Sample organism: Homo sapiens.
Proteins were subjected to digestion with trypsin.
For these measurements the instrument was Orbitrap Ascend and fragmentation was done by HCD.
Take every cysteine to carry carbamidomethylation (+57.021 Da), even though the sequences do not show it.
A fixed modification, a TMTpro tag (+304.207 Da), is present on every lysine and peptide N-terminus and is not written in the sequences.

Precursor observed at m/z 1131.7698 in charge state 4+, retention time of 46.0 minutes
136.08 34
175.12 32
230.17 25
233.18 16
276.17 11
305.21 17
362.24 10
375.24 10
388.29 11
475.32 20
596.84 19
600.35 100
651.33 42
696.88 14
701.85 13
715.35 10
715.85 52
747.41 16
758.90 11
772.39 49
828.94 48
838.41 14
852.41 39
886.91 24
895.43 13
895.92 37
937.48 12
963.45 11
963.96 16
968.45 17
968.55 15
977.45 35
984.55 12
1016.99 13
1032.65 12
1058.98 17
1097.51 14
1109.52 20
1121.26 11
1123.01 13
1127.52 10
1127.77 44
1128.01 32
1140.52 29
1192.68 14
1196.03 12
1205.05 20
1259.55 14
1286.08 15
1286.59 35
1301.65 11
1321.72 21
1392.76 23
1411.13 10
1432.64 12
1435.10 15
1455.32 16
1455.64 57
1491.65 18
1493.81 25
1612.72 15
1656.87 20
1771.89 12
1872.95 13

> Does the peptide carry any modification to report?
Modified: yes (deamidation on Q3).

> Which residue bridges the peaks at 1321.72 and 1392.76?
Delta = 71.04; match: alanine (A) (residue mass 71.04).

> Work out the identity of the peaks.
175.12 → y1
276.17 → y2
375.24 → y3
600.35 → y5
1032.65 → y6
1192.68 → y7
596.84 → y7^2
1321.72 → y8
1392.76 → y9
696.88 → y9^2
1493.81 → y10
747.41 → y10^2
1656.87 → y11
828.94 → y11^2
1771.89 → y12
1872.95 → y13
1016.99 → y14^2
1140.52 → y16^2
1286.08 → y18^2
1411.13 → y20^2
1301.65 → b5
651.33 → b5^2
715.85 → b6^2
772.39 → b7^2
852.41 → b8^2
895.92 → b9^2
977.45 → b10^2
1058.98 → b11^2
1123.01 → b12^2
1196.03 → y17-17^2
886.91 → b9-18^2
968.45 → b10-18^2
1127.52 → p-17^4
136.08 → immonium Y
305.21 → cleaved tag
1127.77 → p-17^4 iso1
1128.01 → p-17^4 iso2
1286.59 → y18^2 iso1

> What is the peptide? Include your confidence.
- KCQ(deam)CDELCSYYQSCCTDYTAECKPQVTR - 0.95